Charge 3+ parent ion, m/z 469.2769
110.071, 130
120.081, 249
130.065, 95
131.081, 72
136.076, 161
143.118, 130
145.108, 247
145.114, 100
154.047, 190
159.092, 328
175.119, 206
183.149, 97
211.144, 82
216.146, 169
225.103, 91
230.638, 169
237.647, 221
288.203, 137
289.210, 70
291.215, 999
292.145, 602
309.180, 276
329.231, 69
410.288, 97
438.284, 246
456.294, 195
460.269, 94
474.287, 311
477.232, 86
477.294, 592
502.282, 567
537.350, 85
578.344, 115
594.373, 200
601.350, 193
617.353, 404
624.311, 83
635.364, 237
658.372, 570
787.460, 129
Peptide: [iTRAQ4plex]-M[Oxidation]PLVGLGTWK[iTRAQ4plex], weak; alternatively [iTRAQ4plex]-M[Oxidation]PIVGLGTWK[iTRAQ4plex], weak
Mass alone cannot separate the I and L versions.
Observed mass: 1404.809 Da
Assignments (first sequence):
291.215 → y1
477.294 → y2
578.344 → y3
635.364 → y4
292.145 → b1
502.282 → b3
601.350 → b4
658.372 → b5
460.269 → y2-17
230.638 → y2-17(2+)
617.353 → y4-18
309.180 → y4-18(2+)
787.460 → y6-18
438.284 → b3-64
537.350 → b4-64
594.373 → b5-64
474.287 → a3
183.149 → internal PL-28
211.144 → internal PL
159.092 → Imm-W
145.108 → cleaved tag

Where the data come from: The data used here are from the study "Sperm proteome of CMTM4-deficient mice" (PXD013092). Material from Mus musculus was analysed. Recorded for this sample: material: sperm; itraq mix: Cmtm4 knockout and wild type. The protease used was trypsin. Acquisition instrument: Q Exactive.